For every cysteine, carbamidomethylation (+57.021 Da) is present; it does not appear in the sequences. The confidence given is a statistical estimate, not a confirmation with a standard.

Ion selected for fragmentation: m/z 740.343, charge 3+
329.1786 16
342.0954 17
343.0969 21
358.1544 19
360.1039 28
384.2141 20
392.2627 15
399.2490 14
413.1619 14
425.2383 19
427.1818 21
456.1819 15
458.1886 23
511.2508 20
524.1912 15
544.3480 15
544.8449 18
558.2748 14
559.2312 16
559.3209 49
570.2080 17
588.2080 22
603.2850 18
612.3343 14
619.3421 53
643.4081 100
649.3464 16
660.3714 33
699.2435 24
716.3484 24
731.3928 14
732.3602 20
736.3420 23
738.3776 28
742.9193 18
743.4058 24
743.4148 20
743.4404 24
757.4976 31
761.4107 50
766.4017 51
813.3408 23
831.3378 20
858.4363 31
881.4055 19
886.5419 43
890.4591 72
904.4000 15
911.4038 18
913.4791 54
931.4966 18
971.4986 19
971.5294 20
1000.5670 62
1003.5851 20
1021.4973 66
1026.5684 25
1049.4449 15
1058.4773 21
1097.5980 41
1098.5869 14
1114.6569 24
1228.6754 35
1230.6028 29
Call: ADGLSDFDTYIMETTGQNLK
Assignment confidence: 90%
Modifications: none
Calculated monoisotopic mass: 2218.0100 Da
Share of listed intensity explained: 19%
Cleavages seen: 6 of 19
Measured neutral mass: 2218.007 Da
Peaks accounted for: y9 2+ (511.25) | b6 (559.23) | y5 (559.32) | y6 (660.37) | y7-H2O (743.41) | y7 (761.41) | y8 (890.46) | y9 (1021.50)

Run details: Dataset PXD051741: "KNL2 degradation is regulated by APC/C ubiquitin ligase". Species sampled: Arabidopsis thaliana. Recorded for this sample: extract: IgG bead affinity purification, in-gel tryptic digest. Peptides were generated by digestion with trypsin. The mass spectrometer was maXis.